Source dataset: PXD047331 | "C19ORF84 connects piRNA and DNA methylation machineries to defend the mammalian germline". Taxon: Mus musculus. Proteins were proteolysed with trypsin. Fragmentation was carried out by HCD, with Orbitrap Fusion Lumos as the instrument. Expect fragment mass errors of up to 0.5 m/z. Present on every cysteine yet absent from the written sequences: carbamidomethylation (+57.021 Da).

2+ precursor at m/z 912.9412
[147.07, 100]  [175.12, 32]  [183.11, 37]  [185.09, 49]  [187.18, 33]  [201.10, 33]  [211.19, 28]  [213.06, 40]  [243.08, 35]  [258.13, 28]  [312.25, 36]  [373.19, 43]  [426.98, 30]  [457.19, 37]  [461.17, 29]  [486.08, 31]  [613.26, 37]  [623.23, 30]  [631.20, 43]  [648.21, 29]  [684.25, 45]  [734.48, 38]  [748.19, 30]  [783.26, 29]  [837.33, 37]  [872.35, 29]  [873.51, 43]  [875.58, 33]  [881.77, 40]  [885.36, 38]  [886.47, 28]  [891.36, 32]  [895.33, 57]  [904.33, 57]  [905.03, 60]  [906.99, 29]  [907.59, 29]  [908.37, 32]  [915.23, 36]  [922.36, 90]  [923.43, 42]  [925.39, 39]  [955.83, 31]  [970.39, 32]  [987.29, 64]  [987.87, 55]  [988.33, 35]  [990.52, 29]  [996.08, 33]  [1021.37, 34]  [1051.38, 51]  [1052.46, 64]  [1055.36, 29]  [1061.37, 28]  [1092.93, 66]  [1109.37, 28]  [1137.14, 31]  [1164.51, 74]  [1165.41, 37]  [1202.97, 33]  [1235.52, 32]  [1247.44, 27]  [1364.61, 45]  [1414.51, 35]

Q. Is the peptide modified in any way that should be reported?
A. Yes: oxidation on M4.

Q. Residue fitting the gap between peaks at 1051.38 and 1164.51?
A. For a gap of 113.13, the match is leucine or isoleucine (L/I), with residue mass 113.08.

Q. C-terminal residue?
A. Arginine, symbol R.

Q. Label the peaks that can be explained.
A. 175.12 [y1], 243.08 [b2], 461.17 [b4], 623.23 [y5], 922.36 [y8], 923.43 [y8 M+1], 1051.38 [y9], 1055.36 [b10-H2O], 1164.51 [y10], 1165.41 [y10 M+1], 1235.52 [y11], 1364.61 [y12]

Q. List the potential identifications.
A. ELAM(ox)EALEGLEFETAR
Reliability: 99%

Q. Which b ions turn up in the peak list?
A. b2 and b4.

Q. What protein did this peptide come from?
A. Intraflagellar transport protein 122 homolog (Ift122, Q6NWV3), residues 589 to 604.